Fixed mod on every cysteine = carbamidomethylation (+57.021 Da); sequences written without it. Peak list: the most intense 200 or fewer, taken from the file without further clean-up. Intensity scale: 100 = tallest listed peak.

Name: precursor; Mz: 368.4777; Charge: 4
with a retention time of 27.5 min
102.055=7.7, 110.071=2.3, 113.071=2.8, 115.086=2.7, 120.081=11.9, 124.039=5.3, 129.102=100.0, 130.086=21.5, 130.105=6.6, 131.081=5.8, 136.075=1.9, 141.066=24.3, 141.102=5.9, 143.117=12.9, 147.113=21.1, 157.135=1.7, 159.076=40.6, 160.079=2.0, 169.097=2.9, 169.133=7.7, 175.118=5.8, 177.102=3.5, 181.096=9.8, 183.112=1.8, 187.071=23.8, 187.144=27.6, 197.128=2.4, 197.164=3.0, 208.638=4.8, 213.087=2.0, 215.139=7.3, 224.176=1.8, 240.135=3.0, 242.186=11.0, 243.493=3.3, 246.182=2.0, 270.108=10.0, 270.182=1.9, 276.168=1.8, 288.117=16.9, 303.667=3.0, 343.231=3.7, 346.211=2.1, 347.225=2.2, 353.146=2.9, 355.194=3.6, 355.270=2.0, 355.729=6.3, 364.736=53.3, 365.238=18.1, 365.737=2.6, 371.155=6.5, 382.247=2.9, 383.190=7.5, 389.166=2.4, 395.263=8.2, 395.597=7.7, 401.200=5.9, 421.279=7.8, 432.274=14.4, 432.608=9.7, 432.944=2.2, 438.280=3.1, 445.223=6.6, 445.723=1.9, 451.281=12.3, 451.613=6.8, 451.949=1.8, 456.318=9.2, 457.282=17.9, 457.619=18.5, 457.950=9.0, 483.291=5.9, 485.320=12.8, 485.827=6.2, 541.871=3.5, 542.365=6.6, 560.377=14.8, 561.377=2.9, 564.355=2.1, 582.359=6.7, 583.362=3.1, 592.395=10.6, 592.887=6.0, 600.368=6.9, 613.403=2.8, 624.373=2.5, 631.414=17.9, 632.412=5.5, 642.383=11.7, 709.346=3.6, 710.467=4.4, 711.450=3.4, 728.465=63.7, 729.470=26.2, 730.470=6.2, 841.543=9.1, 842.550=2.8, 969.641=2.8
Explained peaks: y1-18 = 129.102 | y7 = 728.465 | y7^2 = 364.736 | b2 = 159.076 | int TI-28 = 187.144 | y7 isotope = 729.470 | b2-18 = 141.066 | int GE = 187.071 | y1-17 = 130.086 | y1 = 147.113 | y13^3 isotope = 457.619 | y7^2 isotope = 365.238 | y13^3 = 457.282 | y6 = 631.414 | b3 = 288.117 | y5 = 560.377 | y9^2 = 485.320 | int IK = 242.186 | y11^2 = 592.395 | b3-18 = 270.108 | int TIKI = 456.318 | y8 = 841.543 | y13^3 2nd isotope = 457.950 | y11^3 = 395.263 | y8^2 = 421.279 | y11^3 isotope = 395.597 | imm(E) = 102.055 | int TI = 215.139 | int PAAK[Methyl]TV = 582.359 | y1-18 isotope = 130.105 | y5-18 = 542.365 | b4-18 = 371.155 | y7-18^2 = 355.729 | y7 2nd isotope = 730.470 | int PAAK[Methyl]T = 483.291 | int PA-28 = 141.102 | int GETI = 401.200 | a2 = 131.081 | y6 isotope = 632.412 | y7-18 = 710.467 | int TIK = 343.231 | y10^2 = 541.871 | y7-17 = 711.450 | y7^3 = 243.493 | int PAAK[Methyl]TV isotope = 583.362 | y12^3 = 438.280 | int PAA = 240.135 | y5 isotope = 561.377 | int PA = 169.097 | int PAAK[Methyl] = 382.247 | y6-18 = 613.403 | y9 = 969.641 | y8 isotope = 842.550 | y7^2 2nd isotope = 365.737 | int TI-18 = 197.128 | b4 = 389.166 | y3 = 347.225 | b2 isotope = 160.079 | y2 = 246.182 | int IKI = 355.270
Possible sequences:
* TGETIKIPAAK[Methyl]TVK	0.85
* another sequence or form	0.15
PTMs: methylation on K11 | Elemental formula: C66H119N17O20 | Explained intensity: 79% | Bonds covered: 12 of 13 | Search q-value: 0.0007 | Observed mass: 1469.882 Da | Order taken from the database: A10-K11

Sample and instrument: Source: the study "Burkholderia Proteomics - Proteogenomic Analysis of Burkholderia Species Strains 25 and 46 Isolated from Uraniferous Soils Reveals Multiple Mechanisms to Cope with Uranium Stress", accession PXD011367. Species sampled: Burkholderia sp. H5.7(2011). Sample details: strain: SRS-46; genome: SAMN08567954; material: cells; treatment: untreated (no uranium); dose: 0 µM uranium; time: 1 day; medium: 4 M medium with 0.04% yeast extract. Enzyme: trypsin. For these measurements the instrument was Q Exactive.